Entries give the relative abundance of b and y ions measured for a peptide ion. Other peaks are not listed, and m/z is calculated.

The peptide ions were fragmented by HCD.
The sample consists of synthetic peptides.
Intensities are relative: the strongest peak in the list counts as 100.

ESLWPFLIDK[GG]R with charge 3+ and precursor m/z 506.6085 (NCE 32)
175.119 9 y1
217.082 4 b2
323.188 8 y4^2+
330.166 7 b3
417.257 64 y2
453.264 3 y6^2+
501.790 69 y7^2+
516.245 6 b4
532.284 69 y3
594.830 15 y8^2+
613.298 11 b5
645.368 95 y4
758.452 100 y5
760.366 4 b6
873.451 2 b7
905.520 40 y6
1002.573 20 y7

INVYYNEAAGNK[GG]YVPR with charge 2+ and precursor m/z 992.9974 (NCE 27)
175.119 10 y1
228.134 80 b2
272.172 100 y2
327.203 63 b3
371.240 28 y3
490.266 16 b4
534.303 21 y4
653.329 8 b5
666.836 9 y11^2+
748.368 16 y12^2+
776.441 7 y5
829.900 25 y13^2+
879.434 19 y14^2+
890.484 15 y6
896.415 12 b7
936.455 11 y15^2+
947.506 83 y7
967.452 9 b8
1018.543 85 y8
1038.489 11 b9
1089.580 82 y9
1218.623 51 y10
1332.666 90 y11
1495.729 73 y12
1658.792 29 y13
1713.823 7 b14

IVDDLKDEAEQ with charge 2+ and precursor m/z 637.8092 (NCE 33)
147.076 100 y1
213.160 51 b2
276.119 15 y2
328.187 11 b3
443.214 25 b4
556.298 7 b5
719.321 25 y6
799.420 8 b7
832.405 30 y7
928.462 13 b8
947.432 16 y8
999.499 20 b9
1062.459 85 y9
1128.542 9 b10
1161.527 21 y10

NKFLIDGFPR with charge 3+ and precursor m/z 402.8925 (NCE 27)
136.589 2 y2^2+
175.119 6 y1
272.172 43 y2
390.214 21 b3
419.240 7 y3
476.262 61 y4
503.298 86 b4
546.814 3 y9^2+
591.289 100 y5
616.382 7 b5
704.373 22 y6
788.430 6 b7

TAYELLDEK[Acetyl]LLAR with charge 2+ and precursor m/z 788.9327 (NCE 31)
173.092 18 b2
175.119 12 y1
246.156 23 y2
336.155 19 b3
359.240 16 y3
465.198 22 b4
472.324 13 y4
556.837 2 y9^2+
578.282 10 b5
642.430 17 y5
691.366 3 b6
771.472 31 y6
806.393 2 b7
886.499 93 y7
999.583 100 y8
1105.541 1 b9
1112.667 62 y9
1241.710 34 y10
1404.773 14 y11

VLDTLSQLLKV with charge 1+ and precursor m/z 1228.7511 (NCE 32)
213.160 10 b2
246.181 19 y2
328.187 15 b3
359.265 10 y3
429.234 46 b4
472.349 16 y4
542.318 53 b5
600.408 16 y5
629.350 22 b6
687.440 44 y6
757.409 76 b7
800.524 10 y7
870.493 100 b8
901.572 29 y8
983.577 24 b9
1016.599 8 y9
1111.672 4 b10
1129.683 15 y10

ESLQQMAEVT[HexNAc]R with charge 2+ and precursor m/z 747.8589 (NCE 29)
175.119 9 y1
217.082 13 b2
578.314 10 y3
586.283 15 b5
707.357 31 y4
717.324 12 b6
778.394 63 y5
909.435 62 y6
1037.493 100 y7
1165.552 33 y8

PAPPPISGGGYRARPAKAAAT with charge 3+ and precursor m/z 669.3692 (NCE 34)
120.066 2 y1
169.097 25 b2
266.150 3 b3
363.203 1 b4
532.309 1 y6
629.362 2 y7
673.868 3 y14^2+
717.393 17 b8
773.926 12 y16^2+
774.414 9 b9
822.452 100 y17^2+
856.500 1 y9
870.979 70 y18^2+
919.505 29 y19^2+
955.024 6 y20^2+

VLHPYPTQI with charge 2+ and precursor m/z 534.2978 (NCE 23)
132.102 51 y1
213.160 3 b2
260.160 29 y2
305.671 2 b5^2+
350.219 32 b3
354.197 12 b6^2+
361.208 4 y3
404.721 25 b7^2+
458.261 22 y4
468.751 49 b8^2+
610.335 70 b5
621.324 1 y5
707.388 9 b6
718.377 6 y6
808.435 65 b7
855.436 2 y7
936.494 100 b8

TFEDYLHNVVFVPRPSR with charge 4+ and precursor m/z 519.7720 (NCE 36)
175.119 7 y1
249.123 23 b2
306.682 5 y5^2+
356.217 3 y6^2+
359.204 7 y3
429.751 9 y7^2+
436.583 43 y11^3+
474.277 8 y12^3+
479.285 24 y8^2+
528.632 12 y13^3+
528.819 26 y9^2+
566.974 14 y14^3+
585.841 100 y10^2+
609.988 14 y15^3+
612.358 11 y5
654.370 92 y11^2+
659.011 4 y16^3+
710.912 26 y12^2+
711.426 26 y6
792.444 8 y13^2+
849.957 8 y14^2+
858.494 7 y7
914.479 3 y15^2+
957.563 5 y8
1056.631 3 y9
1170.674 3 y10

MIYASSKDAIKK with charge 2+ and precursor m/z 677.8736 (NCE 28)
147.113 17 y1
245.132 50 b2
275.208 14 y2
408.195 19 b3
438.761 7 y8^2+
459.329 8 y4
479.232 9 b4
555.811 100 y10^2+
612.353 18 y11^2+
789.483 17 y7
876.515 40 y8
896.418 10 b8
947.552 44 y9
967.455 11 b9
1080.539 29 b10
1110.615 97 y10
1208.634 10 b11

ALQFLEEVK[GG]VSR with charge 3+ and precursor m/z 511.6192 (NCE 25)
175.119 14 y1
185.128 57 b2
262.151 28 y2
302.182 20 y4^2+
313.187 24 b3
351.716 19 y5^2+
361.219 43 y3
416.238 10 y6^2+
460.255 10 b4
480.759 27 y7^2+
537.301 27 y8^2+
603.357 53 y4
610.835 89 y9^2+
636.353 16 b10^2+
674.865 100 y10^2+
702.426 25 y5
731.407 7 y11^2+
831.468 31 y6
930.493 4 b8
960.511 38 y7
1073.595 15 y8
1220.663 4 y9

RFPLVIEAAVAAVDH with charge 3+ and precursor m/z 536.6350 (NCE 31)
156.077 32 y1
201.118 1 b3^2+
271.104 40 y2
304.177 3 b2
306.161 6 y6^2+
307.195 4 b5^2+
363.737 18 b6^2+
370.172 20 y3
428.258 41 b7^2+
441.209 40 y4
463.777 44 b8^2+
499.295 17 b9^2+
512.246 69 y5
514.314 24 b4
548.829 2 b10^2+
584.348 1 b11^2+
611.315 38 y6
613.382 100 b5
682.352 28 y7
726.466 39 b6
753.389 22 y8
855.509 25 b7
882.432 13 y9
926.546 10 b8
995.516 2 y10
997.583 22 b9

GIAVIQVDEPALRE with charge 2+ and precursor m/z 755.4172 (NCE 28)
171.113 20 b2
242.150 100 b3
304.162 10 y2
341.218 91 b4
417.246 3 y3
454.302 19 b5
488.283 1 y4
528.770 5 y9^2+
582.361 7 b6
585.336 32 y5
634.846 1 y11^2+
670.364 2 y12^2+
681.429 6 b7
714.378 14 y6
829.405 31 y7
925.499 2 b9
928.473 27 y8
1056.532 41 y9
1169.616 34 y10
1268.684 4 y11
1339.722 3 y12